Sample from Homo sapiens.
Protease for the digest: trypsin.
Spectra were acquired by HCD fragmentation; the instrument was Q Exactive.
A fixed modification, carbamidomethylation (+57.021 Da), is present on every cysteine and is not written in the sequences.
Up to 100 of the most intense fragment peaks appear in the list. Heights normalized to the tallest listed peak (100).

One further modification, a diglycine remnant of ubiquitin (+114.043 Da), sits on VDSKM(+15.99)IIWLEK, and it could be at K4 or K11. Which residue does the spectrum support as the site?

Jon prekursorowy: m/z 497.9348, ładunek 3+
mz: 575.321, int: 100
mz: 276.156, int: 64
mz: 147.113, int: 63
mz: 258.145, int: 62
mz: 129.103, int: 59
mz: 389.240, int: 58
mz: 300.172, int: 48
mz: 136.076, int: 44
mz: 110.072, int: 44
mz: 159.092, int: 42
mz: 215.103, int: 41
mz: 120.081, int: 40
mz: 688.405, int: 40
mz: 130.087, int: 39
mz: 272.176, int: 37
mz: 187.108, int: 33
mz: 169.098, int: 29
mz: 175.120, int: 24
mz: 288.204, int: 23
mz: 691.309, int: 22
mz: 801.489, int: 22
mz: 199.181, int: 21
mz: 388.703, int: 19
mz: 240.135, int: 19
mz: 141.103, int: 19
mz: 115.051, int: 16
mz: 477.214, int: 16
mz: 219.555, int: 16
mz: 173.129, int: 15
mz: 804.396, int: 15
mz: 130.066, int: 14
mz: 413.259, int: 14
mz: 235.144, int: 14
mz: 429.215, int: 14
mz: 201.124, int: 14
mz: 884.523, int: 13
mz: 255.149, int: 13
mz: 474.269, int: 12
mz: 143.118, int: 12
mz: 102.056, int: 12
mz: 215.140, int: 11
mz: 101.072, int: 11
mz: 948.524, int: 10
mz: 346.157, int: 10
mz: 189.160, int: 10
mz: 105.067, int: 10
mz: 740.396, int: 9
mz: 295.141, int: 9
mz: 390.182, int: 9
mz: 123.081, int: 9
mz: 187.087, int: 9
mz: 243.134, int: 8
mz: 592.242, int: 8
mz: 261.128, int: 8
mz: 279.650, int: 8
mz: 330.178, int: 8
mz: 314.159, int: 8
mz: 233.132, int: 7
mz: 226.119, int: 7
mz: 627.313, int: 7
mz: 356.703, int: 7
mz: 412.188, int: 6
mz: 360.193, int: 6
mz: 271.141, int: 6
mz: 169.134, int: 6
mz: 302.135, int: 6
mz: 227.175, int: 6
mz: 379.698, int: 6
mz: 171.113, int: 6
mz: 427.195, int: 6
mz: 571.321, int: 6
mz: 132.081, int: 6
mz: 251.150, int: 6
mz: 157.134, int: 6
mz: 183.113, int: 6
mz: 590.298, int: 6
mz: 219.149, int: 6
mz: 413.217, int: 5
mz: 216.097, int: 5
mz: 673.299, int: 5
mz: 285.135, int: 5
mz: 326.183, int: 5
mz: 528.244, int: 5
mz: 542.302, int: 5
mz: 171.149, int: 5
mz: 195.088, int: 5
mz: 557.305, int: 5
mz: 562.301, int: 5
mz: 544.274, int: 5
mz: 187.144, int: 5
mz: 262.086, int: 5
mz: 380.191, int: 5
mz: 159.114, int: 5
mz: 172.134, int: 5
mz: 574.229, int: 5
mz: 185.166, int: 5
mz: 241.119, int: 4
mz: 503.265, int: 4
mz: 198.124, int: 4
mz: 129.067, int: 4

K4 bears the modification, and the peptide is VDSK(+114.04)M(+15.99)IIWLEK. There is a fit between y1+ at 147.113, y2+ at 276.156 and y4+ at 575.321 and K4, and none between y1+ at 147.113, y2+ at 276.156 and y4+ at 575.321 and K11.

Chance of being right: 99%
Ion assignments: y4+ = 575.321; y2+ = 276.156; y1+ = 147.113; y2-H2O+ = 258.145; y1-H2O+ = 129.103; y3+ = 389.240; internal-IW = 300.172; Imm-W = 159.092; b2+ = 215.103; y5+ = 688.405; y1-NH3+ = 130.087; internal-IW-CO = 272.176; a2+ = 187.108; b5+ = 691.309; y6+ = 801.489; internal-II-CO = 199.181; internal-SK(+114.04)M(+15.99) = 477.214; b6+ = 804.396; internal-WLE = 429.215; y7-CH4SO+ = 884.523; Imm-E = 102.056; internal-LE-CO = 215.140; y7+ = 948.524; b5++ = 346.157; b6-CH4SO+ = 740.396; internal-K(+114.04)M(+15.99) = 390.182; internal-LE = 243.134; internal-DSK(+114.04)M(+15.99) = 592.242; internal-M(+15.99)I = 261.128; y4-NH3++ = 279.650; internal-SK(+114.04) = 330.178; internal-M(+15.99)I-CO = 233.132; b5-CH4SO+ = 627.313; b3+ = 302.135; internal-II = 227.175; internal-SK(+114.04)M(+15.99)I = 590.298; b5-H2O+ = 673.299; internal-IWLE = 542.302; y4-H2O+ = 557.305; b4+ = 544.274; internal-K(+114.04)M(+15.99)I = 503.265